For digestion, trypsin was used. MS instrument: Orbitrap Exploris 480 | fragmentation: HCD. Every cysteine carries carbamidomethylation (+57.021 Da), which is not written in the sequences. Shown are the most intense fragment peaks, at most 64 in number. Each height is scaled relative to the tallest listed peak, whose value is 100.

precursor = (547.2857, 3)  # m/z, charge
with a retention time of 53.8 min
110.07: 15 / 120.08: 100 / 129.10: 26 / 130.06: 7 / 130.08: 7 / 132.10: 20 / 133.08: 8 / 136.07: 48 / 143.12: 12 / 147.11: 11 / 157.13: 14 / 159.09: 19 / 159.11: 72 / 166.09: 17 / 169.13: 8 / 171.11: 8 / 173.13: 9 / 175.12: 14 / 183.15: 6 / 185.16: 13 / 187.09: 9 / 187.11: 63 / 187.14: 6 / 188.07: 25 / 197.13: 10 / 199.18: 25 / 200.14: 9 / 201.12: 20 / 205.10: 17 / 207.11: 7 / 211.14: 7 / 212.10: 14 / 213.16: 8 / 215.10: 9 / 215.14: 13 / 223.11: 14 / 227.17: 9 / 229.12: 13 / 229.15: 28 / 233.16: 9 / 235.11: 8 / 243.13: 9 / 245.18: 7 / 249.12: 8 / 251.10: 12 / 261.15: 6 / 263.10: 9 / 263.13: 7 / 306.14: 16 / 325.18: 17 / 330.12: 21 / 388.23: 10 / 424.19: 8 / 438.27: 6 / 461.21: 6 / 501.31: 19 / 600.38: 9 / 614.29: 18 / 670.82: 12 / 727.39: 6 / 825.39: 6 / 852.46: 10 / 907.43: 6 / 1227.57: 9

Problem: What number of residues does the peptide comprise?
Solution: Residues: 15.

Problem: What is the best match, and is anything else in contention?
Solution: SVLLDEMDHVIAAAR - 99%

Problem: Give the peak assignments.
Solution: 175.12 -> y1+, 388.23 -> y4+, 501.31 -> y5+, 600.38 -> y6+, 852.46 -> y8+, 1227.57 -> y11+, 614.29 -> y11++, 670.82 -> y12++, 187.11 -> b2+, 159.11 -> a2+, 110.07 -> imm(H)

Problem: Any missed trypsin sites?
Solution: None.

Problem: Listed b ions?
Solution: b2.